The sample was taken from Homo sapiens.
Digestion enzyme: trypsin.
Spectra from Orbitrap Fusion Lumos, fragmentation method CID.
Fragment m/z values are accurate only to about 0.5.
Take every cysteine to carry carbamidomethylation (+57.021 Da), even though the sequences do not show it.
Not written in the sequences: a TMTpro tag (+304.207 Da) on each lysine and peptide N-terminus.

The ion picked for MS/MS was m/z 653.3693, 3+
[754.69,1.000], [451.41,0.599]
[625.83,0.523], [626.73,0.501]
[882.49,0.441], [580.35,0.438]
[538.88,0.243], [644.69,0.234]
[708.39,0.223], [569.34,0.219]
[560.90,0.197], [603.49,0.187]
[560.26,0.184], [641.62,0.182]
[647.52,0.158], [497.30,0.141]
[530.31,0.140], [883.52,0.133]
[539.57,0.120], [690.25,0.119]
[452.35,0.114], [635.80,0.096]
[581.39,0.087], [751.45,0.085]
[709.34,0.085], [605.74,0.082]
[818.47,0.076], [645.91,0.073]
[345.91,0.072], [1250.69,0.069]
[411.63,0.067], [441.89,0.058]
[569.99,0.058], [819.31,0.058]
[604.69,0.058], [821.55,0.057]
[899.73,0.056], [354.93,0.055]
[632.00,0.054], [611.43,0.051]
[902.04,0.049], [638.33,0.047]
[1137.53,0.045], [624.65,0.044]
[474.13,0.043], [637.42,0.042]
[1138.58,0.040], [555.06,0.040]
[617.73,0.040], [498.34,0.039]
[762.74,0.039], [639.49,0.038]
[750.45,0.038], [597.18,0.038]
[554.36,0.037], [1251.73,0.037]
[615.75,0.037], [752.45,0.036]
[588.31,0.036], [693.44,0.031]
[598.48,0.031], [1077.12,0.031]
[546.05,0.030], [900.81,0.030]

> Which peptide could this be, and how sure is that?
1) TTMIMPSALQEK, almost certain

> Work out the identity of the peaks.
451.41 [y1+], 452.35 [y1+ 13C], 538.88 [y7++], 560.26 [b8-H2O++], 569.34 [b8++], 580.35 [y2+], 581.39 [y2+ 13C], 625.83 [b9++], 638.33 [b3+], 647.52 [p-H2O+++], 690.25 [b10++], 708.39 [y3+], 709.34 [y3+ 13C], 751.45 [b4+], 752.45 [b4+ 13C], 754.69 [b11++], 821.55 [y4+], 882.49 [b5+], 883.52 [b5+ 13C], 1137.53 [b8+], 1138.58 [b8+ 13C], 1250.69 [b9+], 1251.73 [b9+ 13C]

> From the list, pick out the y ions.
y1, y2, y3, y4 and y7.

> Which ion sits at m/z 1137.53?
m/z 1137.53 is labelled b8+, which refers to the first 8 residues (TTMIMPSA), charge 1+.